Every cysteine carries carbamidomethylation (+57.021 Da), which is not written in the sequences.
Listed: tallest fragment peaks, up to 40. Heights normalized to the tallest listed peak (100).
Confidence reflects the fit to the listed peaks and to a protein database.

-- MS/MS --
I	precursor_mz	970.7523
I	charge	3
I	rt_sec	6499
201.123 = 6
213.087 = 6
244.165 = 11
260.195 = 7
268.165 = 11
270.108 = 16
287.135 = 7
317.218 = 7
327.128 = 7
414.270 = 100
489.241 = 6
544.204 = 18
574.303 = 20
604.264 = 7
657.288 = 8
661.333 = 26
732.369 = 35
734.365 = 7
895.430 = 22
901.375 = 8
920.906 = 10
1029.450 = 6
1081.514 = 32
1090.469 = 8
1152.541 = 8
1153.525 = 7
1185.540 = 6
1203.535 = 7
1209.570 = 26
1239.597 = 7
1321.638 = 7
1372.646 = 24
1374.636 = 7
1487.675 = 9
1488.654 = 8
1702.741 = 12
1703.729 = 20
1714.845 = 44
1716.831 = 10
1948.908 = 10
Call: GPN(deam)GCSAGVAAQHSQDYGAWYASCPGLK (90%)
Mods: deamidation on N3 | Calculated mass: 2909.2497 Da | Mass error: -5.0 ppm | Share of listed intensity explained: 62% | Backbone bonds with an ion: 15 of 27 | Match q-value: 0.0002 | Protein match: Pyruvate dehydrogenase E1 component subunit beta (A0A3Q0KBK2) | Residues: 147-174 | Organism: Schistosoma mansoni | Precursor neutral mass: 2909.235 Da | Stretches of unproven order: G1-N3, C5-H13, S14-Q15, L27-K28
Marked peaks: 213.087 internal PN(deam); 260.195 y2; 268.165 internal PGL; 270.108 b3; 317.218 y3; 327.128 b4; 414.270 y4; 574.303 y5; 661.333 y6; 732.369 y7; 895.430 y8; 1081.514 y9; 1152.541 y10; 1203.535 y23-H2O 2+; 1209.570 y11; 1372.646 y12; 1487.675 y13; 1702.741 y15

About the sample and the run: Sample from Schistosoma mansoni. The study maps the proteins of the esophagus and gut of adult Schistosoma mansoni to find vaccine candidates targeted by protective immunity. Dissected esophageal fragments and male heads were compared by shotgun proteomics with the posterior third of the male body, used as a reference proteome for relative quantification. Conditions of this sample: material: male posterior third (back end); time: adult, 45 days after mouse infection; sex: male. Enzyme: trypsin.